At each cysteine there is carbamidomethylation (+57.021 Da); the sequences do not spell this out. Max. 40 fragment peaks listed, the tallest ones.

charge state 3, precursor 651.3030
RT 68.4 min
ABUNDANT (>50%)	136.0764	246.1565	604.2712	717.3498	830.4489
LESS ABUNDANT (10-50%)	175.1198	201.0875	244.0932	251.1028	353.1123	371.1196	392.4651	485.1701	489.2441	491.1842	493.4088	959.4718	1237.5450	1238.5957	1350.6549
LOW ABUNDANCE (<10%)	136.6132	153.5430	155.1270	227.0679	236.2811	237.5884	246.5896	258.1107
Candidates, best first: {"(carb)-AEDGSVIDYELIDQDAR": "99%"}
Monoisotopic mass: 1950.8807 Da | Precursor error: +3.3 ppm | Protein match: Annexin A2 (ANXA2, P07355) | Protein's organism: Homo sapiens | Observed mass: 1950.887 Da | Order not shown by the fragments: A1-E2, D3-V6, I7-Y9, Q14-D15
Peak annotations: [(136.08, "immonium Y"), (175.12, "y1"), (244.09, "b2"), (246.16, "y2"), (485.17, "b5-H2O"), (489.24, "y4"), (604.27, "y5"), (717.35, "y6"), (830.45, "y7"), (959.47, "y8"), (1350.65, "y11")]

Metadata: The sample originates from Homo sapiens. The proteins had been digested by trypsin. The data were collected using HCD fragmentation.